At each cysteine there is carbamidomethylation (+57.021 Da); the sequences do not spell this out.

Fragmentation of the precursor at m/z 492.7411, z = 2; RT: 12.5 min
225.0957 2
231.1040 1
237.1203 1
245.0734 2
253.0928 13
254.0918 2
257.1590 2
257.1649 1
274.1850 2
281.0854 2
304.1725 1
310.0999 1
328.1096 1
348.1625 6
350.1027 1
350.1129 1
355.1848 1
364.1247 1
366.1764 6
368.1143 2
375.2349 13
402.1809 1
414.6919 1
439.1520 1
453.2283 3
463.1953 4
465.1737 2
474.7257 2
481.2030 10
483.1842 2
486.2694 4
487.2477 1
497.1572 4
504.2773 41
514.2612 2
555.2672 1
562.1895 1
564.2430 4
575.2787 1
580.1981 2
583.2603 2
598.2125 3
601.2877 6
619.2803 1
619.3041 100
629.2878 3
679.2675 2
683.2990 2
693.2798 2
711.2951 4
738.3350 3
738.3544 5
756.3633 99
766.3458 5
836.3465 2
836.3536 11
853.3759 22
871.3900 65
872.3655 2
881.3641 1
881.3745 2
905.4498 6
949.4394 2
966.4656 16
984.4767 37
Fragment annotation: 274.1850 y2 +VR; 375.2349 y3 +T; 504.2773 y4 +E; 619.3041 y5 +D; 756.3633 y6 +H; 871.3900 y7 +D; 366.1764 b3 +LDH; 481.2030 b4 +D; 711.2951 b6 +ET; 257.1590 y2-NH3; 486.2694 y4-H2O; 487.2477 y4-NH3; 601.2877 y5-H2O; 738.3544 y6-H2O; 853.3759 y7-H2O; 348.1625 b3-H2O; 463.1953 b4-H2O; 693.2798 b6-H2O; 683.2990 a6; 984.4767 parent; 253.0928 int DH; 483.1842 int HDET
Best candidate: LDHDETVR
Match confidence: 99%
PTMs: none; Chemical formula: C40H65N13O16; Monoisotopic mass: 983.4672 Da; Precursor mass error: +0.4 ppm; Matched intensity: 80%; Bond coverage: 6 of 7; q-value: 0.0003; Species: Caulobacter vibrioides

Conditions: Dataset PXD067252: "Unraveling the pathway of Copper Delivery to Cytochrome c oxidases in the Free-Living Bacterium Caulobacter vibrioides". Species sampled: Caulobacter vibrioides NA1000. Sample conditions: strain: NA1000; material: whole cells. The protein sample was treated with trypsin for digestion. The instrument used was timsTOF Pro.